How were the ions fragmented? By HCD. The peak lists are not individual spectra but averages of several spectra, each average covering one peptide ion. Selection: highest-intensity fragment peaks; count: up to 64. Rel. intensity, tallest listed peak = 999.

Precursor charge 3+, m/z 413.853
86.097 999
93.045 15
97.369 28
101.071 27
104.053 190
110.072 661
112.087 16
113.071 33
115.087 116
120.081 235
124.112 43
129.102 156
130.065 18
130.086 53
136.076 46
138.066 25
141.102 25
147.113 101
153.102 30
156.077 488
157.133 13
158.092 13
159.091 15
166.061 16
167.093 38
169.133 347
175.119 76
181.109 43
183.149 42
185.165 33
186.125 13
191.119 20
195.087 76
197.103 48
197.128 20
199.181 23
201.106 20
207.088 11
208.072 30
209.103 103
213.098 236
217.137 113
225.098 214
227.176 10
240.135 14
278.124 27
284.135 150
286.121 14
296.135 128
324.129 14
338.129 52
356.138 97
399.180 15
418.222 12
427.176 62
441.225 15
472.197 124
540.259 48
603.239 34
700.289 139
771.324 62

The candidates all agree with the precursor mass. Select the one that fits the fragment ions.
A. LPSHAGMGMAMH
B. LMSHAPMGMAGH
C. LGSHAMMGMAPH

B, which is LMSHAPMGMAGH. Matched b and y fragment ions: 1 for A, 8 for B and 1 for C.

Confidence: very high, 99%
Peak identities: 156.08: y1 | 213.10: y2 | 284.14: y3 | 472.20: y5 | 603.24: y6 | 700.29: y7 | 771.32: y8 | 540.26: b5 | 138.07: y1-H2O | 195.09: y2-H2O | 217.14: a2 | 181.11: int. HA-CO | 197.10: int. SH-CO | 207.09: int. SH-H2O | 209.10: int. HA | 225.10: int. SH | 278.12: int. SHA-H2O | 286.12: int. PMG | 296.14: int. SHA | 338.13: int. MSH-H2O | 356.14: int. MSH | 427.18: int. MSHA | 86.10: L/I immonium | 104.05: M immonium | 110.07: H immonium